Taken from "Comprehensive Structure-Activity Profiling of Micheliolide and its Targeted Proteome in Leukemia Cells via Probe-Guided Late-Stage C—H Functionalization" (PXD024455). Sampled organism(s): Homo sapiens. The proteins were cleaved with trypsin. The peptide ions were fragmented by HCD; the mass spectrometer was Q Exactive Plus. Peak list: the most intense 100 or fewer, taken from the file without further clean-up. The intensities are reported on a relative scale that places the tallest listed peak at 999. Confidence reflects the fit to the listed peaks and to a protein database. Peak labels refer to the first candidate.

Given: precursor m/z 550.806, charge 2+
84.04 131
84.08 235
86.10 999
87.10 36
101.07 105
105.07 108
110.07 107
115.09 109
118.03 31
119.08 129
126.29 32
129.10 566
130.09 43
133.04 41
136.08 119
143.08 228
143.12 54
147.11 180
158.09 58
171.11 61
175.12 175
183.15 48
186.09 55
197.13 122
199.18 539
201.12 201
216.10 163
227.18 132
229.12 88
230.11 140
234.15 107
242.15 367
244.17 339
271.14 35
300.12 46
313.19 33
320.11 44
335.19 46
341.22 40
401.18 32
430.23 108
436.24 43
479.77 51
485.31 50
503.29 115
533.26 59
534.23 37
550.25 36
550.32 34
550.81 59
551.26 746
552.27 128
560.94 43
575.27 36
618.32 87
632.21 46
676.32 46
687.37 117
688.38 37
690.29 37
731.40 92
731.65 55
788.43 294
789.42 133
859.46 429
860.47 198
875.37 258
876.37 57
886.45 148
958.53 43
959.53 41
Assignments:
mz,ion
84.04,E-H2O immonium
84.08,K-NH3 immonium
86.10,L/I immonium
87.10,L/I immonium 13C
115.09,a2
143.08,b2
158.09,y1-NH3
175.12,y1
242.15,b3
313.19,b4
341.22,VAGL internal
430.23,y8++
479.77,y9++
503.29,y4
550.81,parent++
618.32,y5
731.40,y6
788.43,y7
859.46,y8
860.47,y8 13C
958.53,y9
959.53,y9 13C
Proposed peptides:
* AAVAGLDKAER (almost certain)
Formula: C46H81N15O16 | Bonds covered: 7 of 10 | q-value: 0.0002 | Source protein: Trifunctional purine biosynthetic protein adenosine-3 (GART, P22102) | Organism: Homo sapiens | Observed mass: 1099.597 Da